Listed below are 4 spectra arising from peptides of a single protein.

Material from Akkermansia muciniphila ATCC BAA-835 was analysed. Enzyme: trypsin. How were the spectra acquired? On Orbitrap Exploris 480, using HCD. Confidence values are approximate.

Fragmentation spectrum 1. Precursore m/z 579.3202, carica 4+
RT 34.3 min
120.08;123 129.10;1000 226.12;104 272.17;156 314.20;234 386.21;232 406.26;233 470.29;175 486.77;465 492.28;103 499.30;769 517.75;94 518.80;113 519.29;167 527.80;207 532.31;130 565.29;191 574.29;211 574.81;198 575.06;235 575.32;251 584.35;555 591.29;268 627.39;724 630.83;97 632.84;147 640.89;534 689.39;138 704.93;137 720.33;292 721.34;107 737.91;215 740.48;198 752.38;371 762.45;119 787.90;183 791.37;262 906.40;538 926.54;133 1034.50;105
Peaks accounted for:
a2	129.10
y2	272.17
y5^2	314.20
y3	386.21
y7^2	406.26
y12^3	470.29
y4	499.30
b9^2	517.75
y9-H2O^2	518.80
y9-NH3^2	519.29
y9^2	527.80
y14^3	532.31
b10-H2O^2	565.29
b10^2	574.29
p-NH3^4	575.06
y10^2	584.35
b5	591.29
y5	627.39
b11^2	630.83
y11^2	640.89
y12^2	704.93
b6	720.33
y6	740.48
b13^2	752.38
y13^2	762.45
b14^2	787.90
b7	791.37
b8	906.40
y8	926.54
b9	1034.50
Potential peptides:
  VGRYDEADKLLQDAIKLNPR [99%]

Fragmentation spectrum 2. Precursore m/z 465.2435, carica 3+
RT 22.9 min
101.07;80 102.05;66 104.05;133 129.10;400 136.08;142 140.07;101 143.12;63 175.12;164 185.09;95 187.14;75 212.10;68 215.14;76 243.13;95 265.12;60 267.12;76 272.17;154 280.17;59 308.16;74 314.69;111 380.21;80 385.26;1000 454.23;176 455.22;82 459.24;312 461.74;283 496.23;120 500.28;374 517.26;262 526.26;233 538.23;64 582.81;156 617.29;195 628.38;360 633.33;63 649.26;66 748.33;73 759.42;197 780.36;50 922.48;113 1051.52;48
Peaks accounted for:
a1	101.07
E immonium	102.05
M immonium	104.05
Y immonium	136.08
y1	175.12
int TL-CO	187.14
b2-H2O	212.10
int TL	215.14
int LE	243.13
y5^2	314.69
y6^2	380.21
y3	385.26
b4-H2O	454.23
b4-NH3	455.22
p-H2O^3	459.24
y7^2	461.74
b8-H2O^2	496.23
y4	500.28
y8-H2O^2	517.26
y8^2	526.26
int YMKD	538.23
y9^2	582.81
b5-H2O	617.29
y5	628.38
y10^2	633.33
b6-H2O	748.33
y6	759.42
y7	922.48
y8	1051.52
Potential peptides:
  QTLEYMKDPIR [99%]

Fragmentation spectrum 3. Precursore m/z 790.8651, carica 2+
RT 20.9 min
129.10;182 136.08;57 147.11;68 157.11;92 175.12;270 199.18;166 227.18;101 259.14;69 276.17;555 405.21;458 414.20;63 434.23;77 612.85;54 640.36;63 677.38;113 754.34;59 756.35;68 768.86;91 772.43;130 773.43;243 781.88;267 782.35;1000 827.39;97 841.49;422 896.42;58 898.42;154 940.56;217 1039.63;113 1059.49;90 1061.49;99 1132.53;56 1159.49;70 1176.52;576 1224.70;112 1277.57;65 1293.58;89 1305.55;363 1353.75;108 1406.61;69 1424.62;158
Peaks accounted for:
Y immonium	136.08
y1-H2O	157.11
y1	175.12
y2-NH3	259.14
y2	276.17
y3	405.21
b7^2	414.20
y6	754.34
b6	756.35
p-NH3^2	782.35
b7	827.39
y8	896.42
b8	898.42
y9	1059.49
b9	1061.49
b10-NH3	1159.49
b10	1176.52
a11	1277.57
y11	1293.58
b11	1305.55
b12	1406.61
y12	1424.62
Potential peptides:
  RMAYYAAAYDETR [99%]
Further peaks fit a co-eluting peptide: LIEGQVVPERVNVK [z=2] - y1 147.11, b2 227.18, y7 841.49, y8 940.56, y9 1039.63, y12 1353.75

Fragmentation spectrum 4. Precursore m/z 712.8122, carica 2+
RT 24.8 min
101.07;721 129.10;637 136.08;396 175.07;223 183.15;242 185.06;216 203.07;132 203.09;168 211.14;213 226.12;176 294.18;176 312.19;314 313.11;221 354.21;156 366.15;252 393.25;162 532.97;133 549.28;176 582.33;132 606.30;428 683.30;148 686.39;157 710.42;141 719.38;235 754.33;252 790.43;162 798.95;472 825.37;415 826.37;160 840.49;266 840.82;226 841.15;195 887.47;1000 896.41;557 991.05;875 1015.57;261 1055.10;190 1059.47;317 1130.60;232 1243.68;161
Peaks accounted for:
Y immonium	136.08
b2	203.09
b3	366.15
y5	683.30
y6	754.33
y7	825.37
y8	896.41
y9	1059.47
Potential peptides:
  MAYYAAAYDETR [99%]
Further peaks fit a co-eluting peptide: DSQPLTVKPSSLPQKLDKPALGPNYR [z=4] - b2 203.07, y4 549.28, y5 606.30, y6 719.38, y7 790.43, y8 887.47, y9 1015.57, y10 1130.60, y11 1243.68

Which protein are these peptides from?
Type II and III secretion system protein (Amuc_1098, B2UR39).

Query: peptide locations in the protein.
VGRYDEADKLLQDAIKLNPR (132-151), QTLEYMKDPIR (158-168), RMAYYAAAYDETR (231-243), MAYYAAAYDETR (232-243).

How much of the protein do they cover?
They account for 44 of the protein's 907 residues (5%).